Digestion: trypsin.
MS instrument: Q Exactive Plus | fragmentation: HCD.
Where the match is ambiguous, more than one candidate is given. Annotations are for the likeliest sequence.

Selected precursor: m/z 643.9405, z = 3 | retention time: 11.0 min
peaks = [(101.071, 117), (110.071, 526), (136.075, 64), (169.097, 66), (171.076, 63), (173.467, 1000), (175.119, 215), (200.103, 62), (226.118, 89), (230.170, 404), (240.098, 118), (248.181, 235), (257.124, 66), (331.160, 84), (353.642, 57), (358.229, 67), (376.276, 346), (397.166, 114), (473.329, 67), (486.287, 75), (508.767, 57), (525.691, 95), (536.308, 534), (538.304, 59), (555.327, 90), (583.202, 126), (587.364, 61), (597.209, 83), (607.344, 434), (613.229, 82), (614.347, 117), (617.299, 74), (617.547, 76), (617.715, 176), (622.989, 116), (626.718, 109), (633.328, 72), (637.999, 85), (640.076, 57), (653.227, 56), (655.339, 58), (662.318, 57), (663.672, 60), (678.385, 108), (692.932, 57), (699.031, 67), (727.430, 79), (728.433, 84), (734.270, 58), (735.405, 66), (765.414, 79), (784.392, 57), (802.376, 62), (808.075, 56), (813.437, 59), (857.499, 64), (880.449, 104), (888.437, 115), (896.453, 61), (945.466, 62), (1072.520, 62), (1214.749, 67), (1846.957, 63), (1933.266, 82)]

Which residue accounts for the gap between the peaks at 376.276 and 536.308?
A gap of 160.032 fits cysteine (C) with carbamidomethylation, residue mass 160.031.

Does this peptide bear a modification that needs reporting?
Yes. Mods: acetylation on the N-terminus, carbamidomethylation on C15 and a TMT 6/10/11-plex tag on K16.

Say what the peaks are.
y1	376.276
y2	536.308
y3	607.344
y4	678.385
y5	765.414
y6	880.449
b5	597.209
b6	734.270
b10++	525.691
b11++	583.202
b12++	626.718
b12-H2O++	617.715
b13-H2O++	653.227
a3	397.166
imm H	110.071
tag ion	230.170

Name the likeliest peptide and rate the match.
(ac)-MNHGDHGGSDDSAAC(cam)K(tmt) - secure

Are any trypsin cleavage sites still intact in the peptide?
No missed cleavages.

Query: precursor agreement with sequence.
Theoretical m/z = 643.9387, thus error = +2.7 ppm.

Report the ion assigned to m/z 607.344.
The peak at m/z 607.344 is the ion y3, which here means the last 3 residues (ACK), charge 1+.

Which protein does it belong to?
Copper transport protein (CTHT_0003850, G0RZR0, Chaetomium thermophilum), residues 1 to 16.